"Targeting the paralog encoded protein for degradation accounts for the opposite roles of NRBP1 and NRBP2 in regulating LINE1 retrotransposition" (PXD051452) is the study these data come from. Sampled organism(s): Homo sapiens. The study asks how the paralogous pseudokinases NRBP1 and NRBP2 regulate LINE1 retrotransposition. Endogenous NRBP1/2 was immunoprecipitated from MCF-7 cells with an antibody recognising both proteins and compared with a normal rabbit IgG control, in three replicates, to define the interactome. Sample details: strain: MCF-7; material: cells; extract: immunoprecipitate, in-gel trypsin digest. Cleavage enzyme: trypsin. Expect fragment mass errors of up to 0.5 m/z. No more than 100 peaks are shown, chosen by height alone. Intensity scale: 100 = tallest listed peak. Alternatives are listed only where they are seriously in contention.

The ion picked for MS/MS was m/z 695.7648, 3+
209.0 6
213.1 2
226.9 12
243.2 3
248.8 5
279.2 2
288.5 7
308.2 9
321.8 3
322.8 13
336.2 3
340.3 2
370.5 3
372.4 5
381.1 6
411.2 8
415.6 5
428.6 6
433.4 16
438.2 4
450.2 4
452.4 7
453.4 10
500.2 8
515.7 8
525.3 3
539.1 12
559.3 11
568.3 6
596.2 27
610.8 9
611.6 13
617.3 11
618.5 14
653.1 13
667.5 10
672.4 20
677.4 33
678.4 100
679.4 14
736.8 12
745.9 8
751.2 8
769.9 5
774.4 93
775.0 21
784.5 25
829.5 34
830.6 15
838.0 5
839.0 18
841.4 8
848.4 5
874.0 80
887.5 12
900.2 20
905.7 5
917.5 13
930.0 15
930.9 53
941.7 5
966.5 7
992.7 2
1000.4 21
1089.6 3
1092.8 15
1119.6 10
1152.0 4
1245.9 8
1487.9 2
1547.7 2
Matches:
* [+26.0157]-VTIAQGGVLPNIQAVLLPKK | 90%
Calculated mass: 2084.2721 Da
Mass error: +0.2 ppm
Share of listed intensity explained: 32%
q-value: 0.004
Measured neutral mass: 2084.273 Da
Ion assignments: y15^2 774.4 | y17^2 874.0 | b6 596.2 | y18^2 930.0 | b7 653.1 | b2 226.9 | b5 539.1 | y16^3 559.3 | y12^2 667.5 | y11^2 610.8 | y14^2 745.9 | b4 411.2 | b2-18 209.0 | b18^2 905.7 | y16^2 838.0 | y4^2 243.2